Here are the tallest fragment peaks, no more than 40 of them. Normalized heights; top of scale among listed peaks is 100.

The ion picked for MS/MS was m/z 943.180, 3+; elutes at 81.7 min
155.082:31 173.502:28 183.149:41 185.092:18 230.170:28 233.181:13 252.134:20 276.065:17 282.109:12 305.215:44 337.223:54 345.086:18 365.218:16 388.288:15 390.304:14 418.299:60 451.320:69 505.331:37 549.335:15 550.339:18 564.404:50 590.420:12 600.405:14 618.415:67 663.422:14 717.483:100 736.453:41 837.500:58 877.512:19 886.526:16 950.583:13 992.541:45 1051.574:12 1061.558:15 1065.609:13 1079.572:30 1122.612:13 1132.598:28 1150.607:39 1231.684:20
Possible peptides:
1. [TMTpro]-LSLVC[Carbamidomethyl]DSAPGPITM[Oxidation]DLTGDLK[TMTpro] (90%)
Molecular formula: C110[13C]14H209N25[15N]4O40S2 | Bonds covered: 14 of 20 | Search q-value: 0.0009 | Source protein: Rho GDP dissociation inhibitor beta (Arhgdib, A0A8I5ZXI2) | Measured neutral mass: 2826.518 Da | Residues the ladder does not order: P9-M14, G18-D19
Annotation: {"y1 +K[TMTpro]": 451.320, "y2 +L": 564.404, "y4 +GD": 736.453, "y5 +T": 837.500, "y6 +L": 950.583, "y7 +D": 1065.609, "b1 +[TMTpro]-L": 418.299, "b2 +S": 505.331, "b3 +L": 618.415, "b4 +V": 717.483, "b5 +C[Carbamidomethyl]": 877.512, "b6 +D": 992.541, "b7 +S": 1079.572, "b8 +A": 1150.607, "b3-H2O": 600.405, "b7-H2O": 1061.558, "b8-H2O": 1132.598, "a1": 390.304, "a3": 590.420, "a7": 1051.574, "a8": 1122.612, "internal PG": 155.082, "internal PGP": 252.134, "internal C[Carbamidomethyl]D": 276.065, "internal PGPI": 365.218, "intact tag": 305.215}

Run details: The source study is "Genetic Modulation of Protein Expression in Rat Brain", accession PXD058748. The specimen is from Rattus norvegicus. The sample: material: whole brain. Cleavage enzyme: trypsin. Which instrument and fragmentation? Orbitrap Fusion and HCD.